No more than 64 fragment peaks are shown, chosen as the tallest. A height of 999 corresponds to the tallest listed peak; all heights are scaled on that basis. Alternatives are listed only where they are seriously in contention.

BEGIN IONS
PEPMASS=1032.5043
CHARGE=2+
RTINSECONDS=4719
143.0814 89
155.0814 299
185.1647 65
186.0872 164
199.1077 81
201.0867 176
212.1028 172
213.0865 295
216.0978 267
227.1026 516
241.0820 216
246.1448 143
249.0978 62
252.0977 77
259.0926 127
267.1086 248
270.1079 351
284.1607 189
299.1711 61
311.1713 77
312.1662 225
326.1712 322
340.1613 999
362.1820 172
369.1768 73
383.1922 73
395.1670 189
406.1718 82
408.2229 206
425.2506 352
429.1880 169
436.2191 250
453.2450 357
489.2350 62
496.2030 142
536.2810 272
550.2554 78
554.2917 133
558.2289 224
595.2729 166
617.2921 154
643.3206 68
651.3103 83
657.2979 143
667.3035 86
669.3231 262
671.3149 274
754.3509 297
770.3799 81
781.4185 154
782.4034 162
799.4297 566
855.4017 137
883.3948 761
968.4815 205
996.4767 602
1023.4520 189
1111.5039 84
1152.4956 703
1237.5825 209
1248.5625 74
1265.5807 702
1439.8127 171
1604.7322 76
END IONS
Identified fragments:
  340.1613 internal-PGGQ
  1152.4956 b10
  1265.5807 b11
  799.4297 y8
  453.2450 internal-PGGQL
  270.1079 b3
  326.1712 internal-PEV
  155.0814 b2
  754.3509 internal-PEVYQH
  558.2289 internal-YQHE
  1237.5825 a11
  395.1670 internal-QHE
  1023.4520 b9
  212.1028 internal-PGG
  429.1880 internal-YQH
  595.2729 b6
  782.4034 y8-NH3
  617.2921 internal-PEVYQ
  781.4185 y8-H2O
  246.1448 y2
  496.2030 b5
  554.2917 internal-PGGQLT
  252.0977 b3-H2O
  1604.7322 b15
  1248.5625 b11-NH3
  489.2350 internal-PEVY
  299.1711 internal-GQL
Likeliest peptide: GPDPEVYQHEIPGGQLTNL 0.99
Mods: none
Elemental formula: C91H138N24O31
Calculated monoisotopic mass: 2062.9960 Da
Matched intensity: 49%
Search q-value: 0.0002
Precursor neutral mass: 2062.994 Da
Termini: one end was not made by the enzyme
Order not fixed by the main ion series: G1-P2, P4-E5, Y7-H9, P12-Q15, L16-T17, N18-L19

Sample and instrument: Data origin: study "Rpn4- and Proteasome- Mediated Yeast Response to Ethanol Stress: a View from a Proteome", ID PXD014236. The sample material stems from Saccharomyces cerevisiae. Baker's yeast strains (wild type, RPN4 deletion, and reduced-proteasome PRE1 promoter mutant) were exposed briefly to ethanol. The proteomes were compared to see how the ubiquitin-proteasome system and Rpn4 shape the ethanol stress response. Experimental condition: medium: YPD. Peptides were generated by digestion with trypsin. MS/MS acquired on Q Exactive HF.